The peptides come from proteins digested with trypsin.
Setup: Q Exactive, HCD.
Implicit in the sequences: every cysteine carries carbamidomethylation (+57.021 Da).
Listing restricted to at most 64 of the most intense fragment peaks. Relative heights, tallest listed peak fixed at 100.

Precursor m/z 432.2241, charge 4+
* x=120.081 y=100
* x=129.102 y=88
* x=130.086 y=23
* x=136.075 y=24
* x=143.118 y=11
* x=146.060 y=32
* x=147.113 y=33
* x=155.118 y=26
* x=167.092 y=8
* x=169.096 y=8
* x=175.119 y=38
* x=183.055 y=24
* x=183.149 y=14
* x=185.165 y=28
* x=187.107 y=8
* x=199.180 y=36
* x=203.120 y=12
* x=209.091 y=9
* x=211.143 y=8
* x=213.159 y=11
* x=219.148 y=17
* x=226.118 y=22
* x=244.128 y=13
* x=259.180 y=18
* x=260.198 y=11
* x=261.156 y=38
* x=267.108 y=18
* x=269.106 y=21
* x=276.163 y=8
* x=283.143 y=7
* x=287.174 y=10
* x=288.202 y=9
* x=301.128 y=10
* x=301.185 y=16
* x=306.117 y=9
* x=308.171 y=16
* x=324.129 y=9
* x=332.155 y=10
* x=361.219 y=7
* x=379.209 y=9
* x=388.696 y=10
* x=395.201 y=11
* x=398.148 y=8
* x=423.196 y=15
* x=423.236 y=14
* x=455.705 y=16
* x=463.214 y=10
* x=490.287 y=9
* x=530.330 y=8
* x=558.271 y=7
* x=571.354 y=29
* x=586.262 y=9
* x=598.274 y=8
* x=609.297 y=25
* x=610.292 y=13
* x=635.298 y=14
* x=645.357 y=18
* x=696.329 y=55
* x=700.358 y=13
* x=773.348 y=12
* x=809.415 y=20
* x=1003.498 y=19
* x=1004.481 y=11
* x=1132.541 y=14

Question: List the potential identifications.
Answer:
#1 IIVMHEGHLSGEFTR | 99%

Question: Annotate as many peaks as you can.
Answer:
imm(F) 120.081
y1 175.119
a2 199.180
y2 276.163
internal HEG-18 306.117
internal GHL 308.171
internal HEG 324.129
internal GHLS 395.201
internal MHE 398.148
y3 423.236
y5 609.297
y11^2 635.298
y6 696.329
y7 809.415
y9 1003.498
y10 1132.541

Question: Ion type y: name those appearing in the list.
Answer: y1, y2, y3, y5, y6, y7, y9, y10 and y11.

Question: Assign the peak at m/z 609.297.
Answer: Ion: y5. m/z: 609.297. Corresponds to the last 5 residues (GEFTR), charge 1+.